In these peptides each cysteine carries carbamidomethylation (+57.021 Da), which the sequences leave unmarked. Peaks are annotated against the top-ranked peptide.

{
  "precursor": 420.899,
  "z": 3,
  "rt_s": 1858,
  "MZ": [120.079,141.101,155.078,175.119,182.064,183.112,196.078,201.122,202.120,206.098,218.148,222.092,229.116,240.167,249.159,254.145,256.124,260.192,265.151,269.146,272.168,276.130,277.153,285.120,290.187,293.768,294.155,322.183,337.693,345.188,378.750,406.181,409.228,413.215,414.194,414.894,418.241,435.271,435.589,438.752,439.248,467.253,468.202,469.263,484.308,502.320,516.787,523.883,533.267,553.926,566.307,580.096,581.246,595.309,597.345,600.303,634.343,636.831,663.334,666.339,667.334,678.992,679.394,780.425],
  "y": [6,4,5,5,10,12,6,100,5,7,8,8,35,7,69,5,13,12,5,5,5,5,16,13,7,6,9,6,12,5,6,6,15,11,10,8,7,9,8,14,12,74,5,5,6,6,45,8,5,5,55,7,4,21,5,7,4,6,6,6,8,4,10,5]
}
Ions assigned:
| m/z | ion |
|---|---|
| 175.119 | y1 +R |
| 272.168 | y2 +P |
| 409.228 | y3 +H |
| 595.309 | y4 +W |
| 666.339 | y5 +A |
| 438.752 | y7(2+) +PL |
| 467.253 | y8(2+) +G |
| 516.787 | y9(2+) +V |
| 229.116 | b2 +DL |
| 201.122 | a2 |
| 414.894 | p-H2O(3+) |
Sequences that fit: {"DLVGPLAWHPR": "firm, 99%"}
PTMs: none
Bond coverage: 8 of 10
Protein: NAD-dependent protein deacetylase sirtuin-3, mitochondrial (SIRT3, Q9NTG7)
Position in protein: 346-356
Stretches of unproven order: D1-L2, P5-L6

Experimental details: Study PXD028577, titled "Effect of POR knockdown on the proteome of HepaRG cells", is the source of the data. The sample was obtained from Homo sapiens. Conditions of this sample: strain: HepaRG; material: differentiated HepaRG cells; genotype: vector control. The digesting enzyme was trypsin. Note that the instrument was 6550 iFunnel Q-TOF LC/MS.